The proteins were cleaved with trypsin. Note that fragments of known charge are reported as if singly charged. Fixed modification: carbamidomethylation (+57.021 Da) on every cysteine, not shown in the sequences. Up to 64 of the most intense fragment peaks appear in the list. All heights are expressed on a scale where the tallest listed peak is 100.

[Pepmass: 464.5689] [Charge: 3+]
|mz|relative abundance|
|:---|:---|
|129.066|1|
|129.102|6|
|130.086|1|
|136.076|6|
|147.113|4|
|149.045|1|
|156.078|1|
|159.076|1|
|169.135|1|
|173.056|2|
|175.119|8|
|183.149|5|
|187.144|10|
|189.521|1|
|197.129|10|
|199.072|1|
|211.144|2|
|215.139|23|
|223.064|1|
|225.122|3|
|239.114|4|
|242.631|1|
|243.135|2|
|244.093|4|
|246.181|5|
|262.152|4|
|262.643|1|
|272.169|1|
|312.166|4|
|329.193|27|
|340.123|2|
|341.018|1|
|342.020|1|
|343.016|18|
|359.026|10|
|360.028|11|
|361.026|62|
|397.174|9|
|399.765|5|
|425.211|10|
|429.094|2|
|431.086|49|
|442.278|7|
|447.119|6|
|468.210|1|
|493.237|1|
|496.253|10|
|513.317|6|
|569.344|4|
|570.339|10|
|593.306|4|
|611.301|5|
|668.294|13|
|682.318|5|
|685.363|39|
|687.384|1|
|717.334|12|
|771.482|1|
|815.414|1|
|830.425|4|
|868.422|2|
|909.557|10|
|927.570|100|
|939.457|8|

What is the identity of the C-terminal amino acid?
Arginine, i.e. R.

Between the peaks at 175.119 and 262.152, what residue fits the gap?
A residue mass of 87.032, that of serine (S), matches the observed gap of 87.033.

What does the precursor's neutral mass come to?
In daltons, 1390.685, from (m/z − 1.00728) × 3.

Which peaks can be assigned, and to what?
* 175.119 = y1 +R
* 262.152 = y2 +S
* 425.211 = y3 +Y
* 496.253 = y4 +A
* 668.294 = y6 +GN[Deamidated]
* 868.422 = y8 +SI
* 939.457 = y9 +A
* 215.139 = b2 +TI
* 262.643 = b5^2+ +THA
* 197.129 = b2-H2O
* 593.306 = b6-H2O
* 187.144 = a2
* 136.076 = immonium Y

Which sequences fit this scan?
TITHASIGN[Deamidated]AYSR
Match probability: 98%